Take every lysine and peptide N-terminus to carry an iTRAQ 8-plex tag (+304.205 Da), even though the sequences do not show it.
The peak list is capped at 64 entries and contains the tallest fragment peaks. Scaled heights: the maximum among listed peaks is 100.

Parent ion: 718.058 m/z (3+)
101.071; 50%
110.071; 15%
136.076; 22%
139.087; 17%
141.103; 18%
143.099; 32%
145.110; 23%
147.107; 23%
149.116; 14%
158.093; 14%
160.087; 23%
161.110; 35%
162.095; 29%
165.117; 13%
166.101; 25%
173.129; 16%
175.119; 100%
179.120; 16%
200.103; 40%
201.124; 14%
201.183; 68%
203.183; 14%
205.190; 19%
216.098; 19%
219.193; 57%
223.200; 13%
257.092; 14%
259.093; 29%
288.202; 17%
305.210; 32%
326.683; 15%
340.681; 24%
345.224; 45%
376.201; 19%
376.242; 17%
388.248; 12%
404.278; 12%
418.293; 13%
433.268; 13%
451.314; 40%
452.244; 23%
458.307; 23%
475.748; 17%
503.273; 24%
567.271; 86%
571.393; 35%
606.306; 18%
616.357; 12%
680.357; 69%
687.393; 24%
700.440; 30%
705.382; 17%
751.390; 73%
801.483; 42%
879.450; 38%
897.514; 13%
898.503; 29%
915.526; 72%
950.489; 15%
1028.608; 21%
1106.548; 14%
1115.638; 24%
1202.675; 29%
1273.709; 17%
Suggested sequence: M[+15.9949]DLAQASSLNTELLGLR
Confidence in the match: 99%
Modifications: oxidation on M1
Elemental formula: C84[13C]7H158N25[15N]O31S
Theoretical neutral mass: 2151.1512 Da
Bond coverage: 16 of 16
Protein match: Neuronal intermediate filament family member 2 (A0A3Q1G6P4)
Residues: 59-75
Organism: Acanthochromis polyacanthus
Identified fragments:
101.071; 50% "imm Q"
110.071; 15% "unassigned"
136.076; 22% "unassigned"
139.087; 17% "unassigned"
141.103; 18% "unassigned"
143.099; 32% "unassigned"
145.110; 23% "unassigned"
147.107; 23% "unassigned"
149.116; 14% "unassigned"
158.093; 14% "y1-NH3"
160.087; 23% "unassigned"
161.110; 35% "unassigned"
162.095; 29% "unassigned"
165.117; 13% "unassigned"
166.101; 25% "unassigned"
173.129; 16% "SL-CO internal"
175.119; 100% "y1"
179.120; 16% "unassigned"
200.103; 40% "AQ internal"
201.124; 14% "SL internal"
201.183; 68% "unassigned"
203.183; 14% "unassigned"
205.190; 19% "unassigned"
216.098; 19% "NT internal"
219.193; 57% "unassigned"
223.200; 13% "unassigned"
257.092; 14% "unassigned"
259.093; 29% "unassigned"
288.202; 17% "y2"
305.210; 32% "tag ion"
326.683; 15% "unassigned"
340.681; 24% "unassigned"
345.224; 45% "y3"
376.201; 19% "unassigned"
376.242; 17% "unassigned"
388.248; 12% "unassigned"
404.278; 12% "unassigned"
418.293; 13% "unassigned"
433.268; 13% "unassigned"
451.314; 40% "unassigned"
452.244; 23% "b1"
458.307; 23% "y4"
475.748; 17% "unassigned"
503.273; 24% "b2-CH4SO"
567.271; 86% "b2"
571.393; 35% "y5"
606.306; 18% "unassigned"
616.357; 12% "b3-CH4SO"
680.357; 69% "b3"
687.393; 24% "b4-CH4SO"
700.440; 30% "y6"
705.382; 17% "unassigned"
751.390; 73% "b4"
801.483; 42% "y7"
879.450; 38% "b5"
897.514; 13% "y8-H2O"
898.503; 29% "y8-NH3"
915.526; 72% "y8"
950.489; 15% "b6"
1028.608; 21% "y9"
1106.548; 14% "b8-H2O"
1115.638; 24% "y10"
1202.675; 29% "y11"
1273.709; 17% "y12"

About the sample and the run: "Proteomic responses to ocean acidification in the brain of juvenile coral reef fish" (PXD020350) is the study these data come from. The sample under study is from Acanthochromis polyacanthus. Sample details: material: whole brain; time: juvenile, 5 weeks old; extract: protein, tryptic peptides, SCX fractionated; mixed channels: control and elevated CO2 (short-term, long-term, inter-generational) for sensitive and tolerant parental phenotypes. Proteins were subjected to digestion with trypsin. The instrument in this experiment was Q Exactive HF.